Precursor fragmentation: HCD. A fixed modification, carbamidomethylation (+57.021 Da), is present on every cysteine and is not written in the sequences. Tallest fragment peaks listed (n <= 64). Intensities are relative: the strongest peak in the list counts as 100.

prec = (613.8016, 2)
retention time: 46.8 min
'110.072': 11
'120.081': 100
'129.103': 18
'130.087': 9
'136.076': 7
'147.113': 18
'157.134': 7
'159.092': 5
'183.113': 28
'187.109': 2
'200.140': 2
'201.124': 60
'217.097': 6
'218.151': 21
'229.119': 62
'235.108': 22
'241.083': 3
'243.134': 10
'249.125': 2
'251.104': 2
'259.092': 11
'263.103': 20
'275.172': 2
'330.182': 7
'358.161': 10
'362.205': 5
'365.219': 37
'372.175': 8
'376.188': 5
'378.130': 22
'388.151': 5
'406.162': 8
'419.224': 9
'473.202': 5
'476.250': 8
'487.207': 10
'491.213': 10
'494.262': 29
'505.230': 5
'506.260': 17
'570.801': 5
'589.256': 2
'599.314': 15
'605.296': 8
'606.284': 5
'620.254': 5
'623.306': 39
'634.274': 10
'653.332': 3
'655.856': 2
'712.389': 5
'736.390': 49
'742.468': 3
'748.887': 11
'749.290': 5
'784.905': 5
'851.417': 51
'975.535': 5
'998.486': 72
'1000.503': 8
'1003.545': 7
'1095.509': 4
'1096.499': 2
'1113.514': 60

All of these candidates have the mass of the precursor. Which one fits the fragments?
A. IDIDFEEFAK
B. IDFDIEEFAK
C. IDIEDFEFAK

Candidate B: IDFDIEEFAK.

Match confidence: near certain
Marked peaks: 147.113 -> y1+ | 218.151 -> y2+ | 365.219 -> y3+ | 494.262 -> y4+ | 623.306 -> y5+ | 736.390 -> y6+ | 851.417 -> y7+ | 998.486 -> y8+ | 1113.514 -> y9+ | 229.119 -> b2+ | 376.188 -> b3+ | 491.213 -> b4+ | 129.103 -> y1-H2O+ | 130.087 -> y1-NH3+ | 200.140 -> y2-H2O+ | 476.250 -> y4-H2O+ | 606.284 -> y5-NH3+ | 1095.509 -> y9-H2O+ | 473.202 -> b4-H2O+ | 201.124 -> a2+ | 235.108 -> internal DF-CO | 241.083 -> internal EE-H2O | 243.134 -> internal IE | 259.092 -> internal EE | 263.103 -> internal DF | 358.161 -> internal DIE | 372.175 -> internal IEE | 378.130 -> internal DFD | 388.151 -> internal EEF-H2O | 406.162 -> internal EEF | 487.207 -> internal DIEE | 505.230 -> internal FDIE | 120.081 -> F immonium